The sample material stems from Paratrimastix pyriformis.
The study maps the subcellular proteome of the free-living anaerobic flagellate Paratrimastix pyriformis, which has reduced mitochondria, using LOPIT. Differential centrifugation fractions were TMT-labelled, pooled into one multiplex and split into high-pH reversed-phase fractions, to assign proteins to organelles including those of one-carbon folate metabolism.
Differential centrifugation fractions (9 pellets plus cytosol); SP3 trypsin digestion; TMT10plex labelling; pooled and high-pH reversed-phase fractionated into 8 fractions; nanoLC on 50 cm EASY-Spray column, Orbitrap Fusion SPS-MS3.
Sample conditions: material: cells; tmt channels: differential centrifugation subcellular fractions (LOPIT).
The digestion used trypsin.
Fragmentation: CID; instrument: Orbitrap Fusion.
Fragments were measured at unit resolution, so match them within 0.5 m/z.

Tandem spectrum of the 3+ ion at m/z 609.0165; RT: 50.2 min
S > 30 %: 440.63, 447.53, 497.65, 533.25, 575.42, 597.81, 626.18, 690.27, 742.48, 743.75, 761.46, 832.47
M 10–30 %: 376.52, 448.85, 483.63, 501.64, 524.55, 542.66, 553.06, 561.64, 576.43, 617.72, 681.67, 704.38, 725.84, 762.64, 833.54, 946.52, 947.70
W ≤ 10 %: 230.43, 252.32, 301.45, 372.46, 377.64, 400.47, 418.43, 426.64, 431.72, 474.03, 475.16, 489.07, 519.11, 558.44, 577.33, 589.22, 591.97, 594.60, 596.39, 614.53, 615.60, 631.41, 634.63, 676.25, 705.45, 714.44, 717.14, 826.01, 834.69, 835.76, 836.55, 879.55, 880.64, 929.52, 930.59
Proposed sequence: (tmt)-AVTIQHNAGEQAK(tmt)
Confidence in the match: almost certain, 99%
Modifications: a TMT 6/10/11-plex tag on the N-terminus and a TMT 6/10/11-plex tag on K13 | Molecular formula: C73[13C]8H135N21[15N]2O24 | Calculated mass: 1824.0259 Da | Intensity explained: 68% | Backbone bonds with an ion: 9 of 12 | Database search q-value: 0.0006 | Protein: NAD(P) transhydrogenase, mitochondrial (PAPYR_8461, B0F474) | Location: 566-578 | Taxon: Paratrimastix pyriformis | Precursor neutral mass: 1824.028 Da | Termini: one end was not made by the enzyme
Explained peaks:
* 440.63 = b6(2+)
* 447.53 = y2
* 474.03 = y7(2+)
* 497.65 = b7(2+)
* 533.25 = b8(2+)
* 542.66 = y8(2+)
* 561.64 = b9(2+)
* 575.42 = y3
* 576.43 = y3 M+1
* 596.39 = b4-H2O
* 614.53 = b4
* 615.60 = b4 M+1
* 626.18 = b10(2+)
* 690.27 = b11(2+)
* 704.38 = y4
* 705.45 = y4 M+1
* 725.84 = b12(2+)
* 742.48 = b5
* 761.46 = y5
* 762.64 = y5 M+1
* 832.47 = y6
* 833.54 = y6 M+1
* 879.55 = b6
* 929.52 = y7-NH3
* 946.52 = y7